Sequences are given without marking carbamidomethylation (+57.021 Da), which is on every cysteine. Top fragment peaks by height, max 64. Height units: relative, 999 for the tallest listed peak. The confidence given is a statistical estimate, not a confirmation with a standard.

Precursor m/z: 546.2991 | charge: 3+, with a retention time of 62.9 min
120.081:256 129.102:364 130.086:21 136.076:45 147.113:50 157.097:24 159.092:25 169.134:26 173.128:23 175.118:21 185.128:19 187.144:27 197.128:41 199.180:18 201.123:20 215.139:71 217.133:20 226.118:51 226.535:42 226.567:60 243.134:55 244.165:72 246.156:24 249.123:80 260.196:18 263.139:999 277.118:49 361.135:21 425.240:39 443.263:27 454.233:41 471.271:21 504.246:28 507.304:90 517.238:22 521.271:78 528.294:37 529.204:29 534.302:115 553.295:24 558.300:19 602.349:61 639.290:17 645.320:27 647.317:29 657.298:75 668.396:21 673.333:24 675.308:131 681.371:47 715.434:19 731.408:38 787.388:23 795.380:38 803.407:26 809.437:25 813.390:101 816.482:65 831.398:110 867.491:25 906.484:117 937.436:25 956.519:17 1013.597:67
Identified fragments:
  175.118 y1 +R
  534.302 y4 +PYV
  681.371 y5 +F
  809.437 y6 +Q
  906.484 y7 +P
  521.271 b4
  731.408 b6 +PL
  956.519 b8 +PQ
  504.246 b4-NH3
  120.081 imm F
  136.076 imm Y
Peptide call: KTYQPLPQFPYVR (99%)
Modified residues: none | Error: -1.1 ppm | Share of listed intensity explained: 19% | Backbone bonds with an ion: 6 of 12 | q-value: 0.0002 | Organism: Fervidobacterium pennivorans | Neutral mass: 1635.875 Da

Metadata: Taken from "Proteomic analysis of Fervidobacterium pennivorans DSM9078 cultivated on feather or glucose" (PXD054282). The sample derives from Fervidobacterium pennivorans DSM 9078. Recorded for this sample: strain: DSM 9078; genome: CP003260. The peptides come from proteins digested with trypsin. The experiment used Orbitrap Exploris 480 as its mass spectrometer.